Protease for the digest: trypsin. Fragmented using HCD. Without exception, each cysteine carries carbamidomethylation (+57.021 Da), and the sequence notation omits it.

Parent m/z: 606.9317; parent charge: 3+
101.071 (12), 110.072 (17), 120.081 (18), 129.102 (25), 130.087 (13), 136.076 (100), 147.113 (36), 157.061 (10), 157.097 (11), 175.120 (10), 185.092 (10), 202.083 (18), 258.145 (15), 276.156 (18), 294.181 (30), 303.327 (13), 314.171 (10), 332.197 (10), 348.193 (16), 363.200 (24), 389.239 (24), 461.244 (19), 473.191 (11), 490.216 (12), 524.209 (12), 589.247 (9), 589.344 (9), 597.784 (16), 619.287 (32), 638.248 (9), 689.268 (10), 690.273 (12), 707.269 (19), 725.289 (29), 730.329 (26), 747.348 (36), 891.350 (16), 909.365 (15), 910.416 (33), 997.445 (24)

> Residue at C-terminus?
Lysine (K).

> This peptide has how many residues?
Residue count: 16.

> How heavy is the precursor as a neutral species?
The expression (m/z − 1.00728) × 3 evaluates to 1817.773 Da.

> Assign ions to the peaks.
147.113 → y1 +K
276.156 → y2 +E
389.239 → y3 +L
619.287 → y5 +DD
747.348 → y6 +Q
910.416 → y7 +Y
997.445 → y8 +S
202.083 → b2 +SN
638.248 → b6
725.289 → b7 +S
909.365 → b9 +PS
129.102 → y1-H2O
130.087 → y1-NH3
258.145 → y2-H2O
730.329 → y6-NH3
490.216 → y8-H2O(2+)
707.269 → b7-H2O
891.350 → b9-H2O
157.097 → internal SP-CO
185.092 → internal SP
473.191 → internal DDLE
524.209 → internal PHDSS
101.071 → imm Q
110.072 → imm H
136.076 → imm Y

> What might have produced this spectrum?
1. SNPHDSSPSYQDDLEK, 0.99

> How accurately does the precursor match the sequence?
That is an error of +1.6 ppm, since the calculated m/z is 606.9307.

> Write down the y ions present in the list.
y1, y2, y3, y5, y6, y7 and y8.